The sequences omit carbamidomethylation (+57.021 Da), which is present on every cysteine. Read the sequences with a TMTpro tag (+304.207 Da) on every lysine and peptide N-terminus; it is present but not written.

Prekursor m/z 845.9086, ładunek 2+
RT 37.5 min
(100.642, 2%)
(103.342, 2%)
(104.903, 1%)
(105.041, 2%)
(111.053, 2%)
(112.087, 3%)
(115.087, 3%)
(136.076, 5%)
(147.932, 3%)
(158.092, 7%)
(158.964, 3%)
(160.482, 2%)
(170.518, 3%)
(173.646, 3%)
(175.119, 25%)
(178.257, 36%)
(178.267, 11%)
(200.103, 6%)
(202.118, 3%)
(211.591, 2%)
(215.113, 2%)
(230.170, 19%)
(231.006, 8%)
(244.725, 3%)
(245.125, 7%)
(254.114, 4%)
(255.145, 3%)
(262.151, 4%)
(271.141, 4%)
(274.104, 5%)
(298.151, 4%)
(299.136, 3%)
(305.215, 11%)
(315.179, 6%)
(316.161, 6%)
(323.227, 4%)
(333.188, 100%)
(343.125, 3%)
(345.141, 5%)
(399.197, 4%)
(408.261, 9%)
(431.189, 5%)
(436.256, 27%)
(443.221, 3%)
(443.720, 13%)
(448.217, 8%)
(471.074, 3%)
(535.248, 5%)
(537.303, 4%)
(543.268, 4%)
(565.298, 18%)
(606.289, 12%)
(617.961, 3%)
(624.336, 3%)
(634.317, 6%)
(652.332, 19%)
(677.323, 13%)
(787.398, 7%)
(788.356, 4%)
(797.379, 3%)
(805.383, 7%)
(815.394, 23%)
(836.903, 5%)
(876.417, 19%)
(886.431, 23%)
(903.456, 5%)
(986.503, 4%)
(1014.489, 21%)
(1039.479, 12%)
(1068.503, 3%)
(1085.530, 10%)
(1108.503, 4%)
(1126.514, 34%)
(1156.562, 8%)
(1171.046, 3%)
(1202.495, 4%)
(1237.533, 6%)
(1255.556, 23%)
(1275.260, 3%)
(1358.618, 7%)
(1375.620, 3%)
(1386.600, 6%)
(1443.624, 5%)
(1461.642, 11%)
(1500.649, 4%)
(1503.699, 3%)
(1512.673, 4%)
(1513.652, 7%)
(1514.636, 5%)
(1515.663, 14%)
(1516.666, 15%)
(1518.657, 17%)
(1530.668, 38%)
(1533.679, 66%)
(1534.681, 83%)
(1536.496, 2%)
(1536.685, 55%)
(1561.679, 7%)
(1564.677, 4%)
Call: MESYAQAASDASR, near certain, 99%
Mods: only the fixed ones; Cleavages seen: 12 of 12; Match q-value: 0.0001; Species: Mus musculus; Neutral mass: 1689.803 Da
Peak assignments:
y3: 333.188
y11: 1126.514
b1: 436.256
y1: 175.119
b4: 815.394
b5: 886.431
y12: 1255.556
b6: 1014.489
b3: 652.332
y9: 876.417
b2: 565.298
y7: 677.323
y10: 1039.479
y6: 606.289
whole tag: 305.215
b7: 1085.530
a1: 408.261
y4: 448.217
b8: 1156.562
b10: 1358.618
y8: 805.383
y2-NH3: 245.125
y1-NH3: 158.092
a4: 787.398
int AQ: 200.103
y3-NH3: 316.161
b3-H2O: 634.317
y3-H2O: 315.179
int AASD: 345.141
y5: 535.248
int ASD: 274.104
parent-H2O^2: 836.903
Imm-Y: 136.076
y4-NH3: 431.189
y2: 262.151
y8-NH3: 788.356
y11-H2O: 1108.503
a2: 537.303
int AQA: 271.141
b4-H2O: 797.379
a3: 624.336
b7-NH3: 1068.503
Imm-R-NH3: 112.087

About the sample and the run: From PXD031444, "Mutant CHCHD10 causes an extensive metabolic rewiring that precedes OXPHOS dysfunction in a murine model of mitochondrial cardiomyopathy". Biological source: Mus musculus. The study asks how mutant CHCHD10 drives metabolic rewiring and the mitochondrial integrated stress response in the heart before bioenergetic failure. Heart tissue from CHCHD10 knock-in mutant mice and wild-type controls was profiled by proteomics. Experimental condition: material: heart. Proteins were subjected to digestion with trypsin. Instrument: Orbitrap Fusion Lumos (fragmentation by HCD).